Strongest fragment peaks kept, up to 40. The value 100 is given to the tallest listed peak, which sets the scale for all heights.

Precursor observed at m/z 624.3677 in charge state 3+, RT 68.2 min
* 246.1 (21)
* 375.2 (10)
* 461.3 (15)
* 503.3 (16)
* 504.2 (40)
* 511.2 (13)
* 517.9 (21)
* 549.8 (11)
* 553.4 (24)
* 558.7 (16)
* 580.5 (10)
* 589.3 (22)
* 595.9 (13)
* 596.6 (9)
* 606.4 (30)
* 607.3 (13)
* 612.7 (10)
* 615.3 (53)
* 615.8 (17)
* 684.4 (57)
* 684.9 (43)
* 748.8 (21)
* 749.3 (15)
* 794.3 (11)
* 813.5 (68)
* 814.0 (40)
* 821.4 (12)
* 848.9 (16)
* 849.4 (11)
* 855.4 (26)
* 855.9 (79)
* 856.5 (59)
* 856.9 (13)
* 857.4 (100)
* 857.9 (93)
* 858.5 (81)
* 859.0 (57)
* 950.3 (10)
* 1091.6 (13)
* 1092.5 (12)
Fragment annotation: 246.1 [y2], 375.2 [y3], 461.3 [b3++], 504.2 [y4], 517.9 [b4++], 553.4 [b5++], 684.4 [b7++], 748.8 [b8++ or y10++], 813.5 [b9++], 848.9 [b10++], 950.3 [y8]
Putative peptide: (tmtpro)-AK(tmtpro)IIAFDEEAR
Match probability: 99%
Other possibilities: none found
Formula: C72[13C]14H141N17[15N]4O24
Calculated monoisotopic mass: 1870.0809 Da
Error: +0.2 ppm
Intensity explained: 25%
Backbone bonds with an ion: 7 of 10
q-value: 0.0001
Residues the ladder does not order: A1-I3, F6-D7

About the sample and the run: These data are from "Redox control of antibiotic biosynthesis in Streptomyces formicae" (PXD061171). Organism of origin: Streptomyces formicae. Recorded for this sample: material: whole-cell biomass; medium: SFM agar; time: 5 days growth. The digest was prepared with trypsin. The instrument was Orbitrap Eclipse, and the fragmentation method was CID. Fragment masses are of low resolution, good to about 0.5 m/z.